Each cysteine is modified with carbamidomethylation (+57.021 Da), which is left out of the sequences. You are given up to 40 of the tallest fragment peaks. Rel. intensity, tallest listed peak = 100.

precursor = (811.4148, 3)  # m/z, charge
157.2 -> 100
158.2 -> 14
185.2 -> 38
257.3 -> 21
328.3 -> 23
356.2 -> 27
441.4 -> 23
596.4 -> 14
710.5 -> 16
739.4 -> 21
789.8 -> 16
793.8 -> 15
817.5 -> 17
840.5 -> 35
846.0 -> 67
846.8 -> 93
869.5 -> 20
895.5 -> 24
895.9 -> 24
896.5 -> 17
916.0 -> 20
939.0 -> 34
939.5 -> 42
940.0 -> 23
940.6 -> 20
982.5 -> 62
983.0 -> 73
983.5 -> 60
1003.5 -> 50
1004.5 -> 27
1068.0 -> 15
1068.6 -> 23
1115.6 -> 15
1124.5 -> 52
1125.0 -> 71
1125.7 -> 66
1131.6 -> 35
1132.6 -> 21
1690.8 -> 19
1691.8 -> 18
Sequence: AIGGGLSSVGGGSSTIKYTTTSSSSR[Methyl]
Estimated confidence: doubtful
Other possibilities: -
Measured neutral mass: 2431.223 Da
Fragment assignments:
157.2  a2
185.2  b2
328.3  a5
356.2  b5
441.4  a6
739.4  y7
817.5  y16^2+
840.5  y8
846.0  y17^2+
895.9  y18^2+
939.0  y19^2+
982.5  y20^2+
1003.5  y9
1004.5  y9 isotope
1068.0  y22^2+
1115.6  y24-H2O^2+
1125.0  y24^2+
1131.6  y10
1132.6  y10 isotope
1690.8  y17
1691.8  y17 isotope

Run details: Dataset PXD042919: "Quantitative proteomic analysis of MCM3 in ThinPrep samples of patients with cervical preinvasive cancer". Species: Homo sapiens. Conditions of this sample: material: cervical cytology cells (ThinPrep liquid-based sample); method: Orbitrap Fusion Lumos, DDA. The digest was prepared with trypsin. Fragments were measured at unit resolution, so match them within 0.5 m/z.